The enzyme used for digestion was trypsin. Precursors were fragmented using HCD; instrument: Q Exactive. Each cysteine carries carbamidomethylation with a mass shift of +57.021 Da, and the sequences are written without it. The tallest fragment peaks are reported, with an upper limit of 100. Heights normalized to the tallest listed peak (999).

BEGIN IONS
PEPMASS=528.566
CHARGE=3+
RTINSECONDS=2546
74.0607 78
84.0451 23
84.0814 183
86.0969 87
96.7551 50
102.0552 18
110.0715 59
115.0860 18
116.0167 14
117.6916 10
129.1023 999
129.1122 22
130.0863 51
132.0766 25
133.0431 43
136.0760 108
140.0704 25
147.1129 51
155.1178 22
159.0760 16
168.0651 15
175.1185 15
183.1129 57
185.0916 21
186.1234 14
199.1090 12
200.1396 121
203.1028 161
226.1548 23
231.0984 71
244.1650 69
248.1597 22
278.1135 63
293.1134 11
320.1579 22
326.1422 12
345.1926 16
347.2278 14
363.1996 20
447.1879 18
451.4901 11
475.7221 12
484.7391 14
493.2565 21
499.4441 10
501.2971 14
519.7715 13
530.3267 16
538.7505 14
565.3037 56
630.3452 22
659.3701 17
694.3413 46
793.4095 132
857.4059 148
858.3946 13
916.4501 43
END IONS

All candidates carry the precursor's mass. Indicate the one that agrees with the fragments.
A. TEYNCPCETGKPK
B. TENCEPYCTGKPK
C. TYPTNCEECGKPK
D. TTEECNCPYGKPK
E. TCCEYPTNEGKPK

Answer: A, TEYNCPCETGKPK.

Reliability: 99%
Peak labels: 74.0607 = y1^2, 84.0451 = imm E-H2O, 84.0814 = imm K-NH3, 102.0552 = imm E, 129.1023 = y1-H2O, 130.0863 = y1-NH3, 133.0431 = imm C(cam), 136.0760 = imm Y, 147.1129 = y1, 203.1028 = a2, 226.1548 = y2-H2O, 231.0984 = b2, 244.1650 = y2, 530.3267 = y5, 538.7505 = y9^2, 659.3701 = y6, 916.4501 = y8
Another precursor seems to contribute: AKYEAM(ox)VTK, 2+, precursor 528.77. Ions: 200.1396 = b2, 248.1597 = y2, 347.2278 = y3, 363.1996 = b3, 565.3037 = y5, 694.3413 = y6, 857.4059 = y7